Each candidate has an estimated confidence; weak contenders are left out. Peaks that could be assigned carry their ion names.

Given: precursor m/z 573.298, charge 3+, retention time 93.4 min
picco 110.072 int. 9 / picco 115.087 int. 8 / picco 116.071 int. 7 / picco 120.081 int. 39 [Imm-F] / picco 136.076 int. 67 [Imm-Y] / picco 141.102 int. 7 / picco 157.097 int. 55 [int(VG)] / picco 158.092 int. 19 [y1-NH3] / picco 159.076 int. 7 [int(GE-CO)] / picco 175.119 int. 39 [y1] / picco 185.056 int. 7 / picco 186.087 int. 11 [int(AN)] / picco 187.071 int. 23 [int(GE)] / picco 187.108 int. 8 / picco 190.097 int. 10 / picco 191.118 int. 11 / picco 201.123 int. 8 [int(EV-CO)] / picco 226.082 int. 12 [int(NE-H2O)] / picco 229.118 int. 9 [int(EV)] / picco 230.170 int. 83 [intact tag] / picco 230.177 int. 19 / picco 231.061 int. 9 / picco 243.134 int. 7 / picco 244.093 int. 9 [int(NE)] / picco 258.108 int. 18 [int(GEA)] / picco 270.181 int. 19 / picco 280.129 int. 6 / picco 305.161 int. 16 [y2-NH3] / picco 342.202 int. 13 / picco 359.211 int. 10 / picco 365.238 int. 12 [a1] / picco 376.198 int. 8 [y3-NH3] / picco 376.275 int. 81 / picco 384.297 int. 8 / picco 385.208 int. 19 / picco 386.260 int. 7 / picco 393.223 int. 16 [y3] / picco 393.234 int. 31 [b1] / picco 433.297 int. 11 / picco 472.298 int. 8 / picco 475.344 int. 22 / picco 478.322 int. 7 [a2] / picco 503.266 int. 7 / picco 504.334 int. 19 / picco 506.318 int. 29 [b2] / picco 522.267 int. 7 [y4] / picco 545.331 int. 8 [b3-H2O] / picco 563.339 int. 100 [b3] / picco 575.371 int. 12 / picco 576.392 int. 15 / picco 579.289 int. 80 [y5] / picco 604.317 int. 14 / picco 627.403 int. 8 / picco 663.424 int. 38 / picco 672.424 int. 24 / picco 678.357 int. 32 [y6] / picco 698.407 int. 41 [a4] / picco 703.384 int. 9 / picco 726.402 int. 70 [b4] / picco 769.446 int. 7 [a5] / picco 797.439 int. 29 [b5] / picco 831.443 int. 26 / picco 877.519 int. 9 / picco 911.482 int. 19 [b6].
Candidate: [TMT6plex]-YLGYANEVGEAFR
Conf.: 99%
Formula: C76[13C]4H117N18[15N]O23
Calculated monoisotopic mass: 1716.8674 Da
Backbone bonds with an ion: 11 of 12
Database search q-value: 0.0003
Source protein: Mitochondrial fission process protein 1 (MTFP1, Q9UDX5)
Protein's organism: Homo sapiens

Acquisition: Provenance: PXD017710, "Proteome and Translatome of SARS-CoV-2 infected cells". Organism: Homo sapiens. Sample details: run type: fraction series; material: cells; fraction: 3. Proteins were digested with trypsin. The instrument was Q Exactive HF, and the fragmentation method was HCD.